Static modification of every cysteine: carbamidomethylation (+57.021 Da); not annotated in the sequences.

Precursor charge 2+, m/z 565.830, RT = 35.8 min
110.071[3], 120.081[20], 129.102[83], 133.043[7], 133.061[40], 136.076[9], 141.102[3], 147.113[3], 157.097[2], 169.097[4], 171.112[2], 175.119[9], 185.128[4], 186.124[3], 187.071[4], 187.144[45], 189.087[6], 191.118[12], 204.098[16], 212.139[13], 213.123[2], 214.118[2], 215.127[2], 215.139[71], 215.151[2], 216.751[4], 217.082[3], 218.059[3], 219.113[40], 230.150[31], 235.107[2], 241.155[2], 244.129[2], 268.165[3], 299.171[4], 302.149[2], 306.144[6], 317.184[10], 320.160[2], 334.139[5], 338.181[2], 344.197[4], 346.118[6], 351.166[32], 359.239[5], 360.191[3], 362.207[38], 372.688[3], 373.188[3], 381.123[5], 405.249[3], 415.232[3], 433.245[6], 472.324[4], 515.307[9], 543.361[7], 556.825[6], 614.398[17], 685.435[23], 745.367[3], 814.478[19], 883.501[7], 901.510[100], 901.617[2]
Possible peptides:
1. TKSEAAALLAR 99%
PTMs: none
Calculated monoisotopic mass: 1129.6455 Da
Backbone bonds with an ion: 9 of 10
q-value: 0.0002
Source protein: Mitochondrial pyruvate carrier (A0A0F7SFE7)
Organism: Phaffia rhodozyma
Peak assignments: 175.119 -> y1, 212.139 -> b2-H2O, 213.123 -> b2-NH3, 214.118 -> internal AAA, 230.150 -> b2, 299.171 -> b3-H2O, 317.184 -> b3, 359.239 -> y3, 472.324 -> y4, 515.307 -> y10²⁺, 543.361 -> y5, 556.825 -> precursor-H2O²⁺, 614.398 -> y6, 685.435 -> y7, 814.478 -> y8, 883.501 -> y9-H2O, 901.510 -> y9

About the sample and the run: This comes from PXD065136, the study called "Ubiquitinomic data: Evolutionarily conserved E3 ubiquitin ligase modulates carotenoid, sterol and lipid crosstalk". Sample organism: Phaffia rhodozyma. Recorded for this sample: strain: CBS 6938; genotype: wild type; material: cells; time: 12 h culture; extract: K-ε-GG ubiquitin remnant peptide enrichment. Enzyme: trypsin. MS2 spectra: HCD, acquired on Q Exactive HF-X.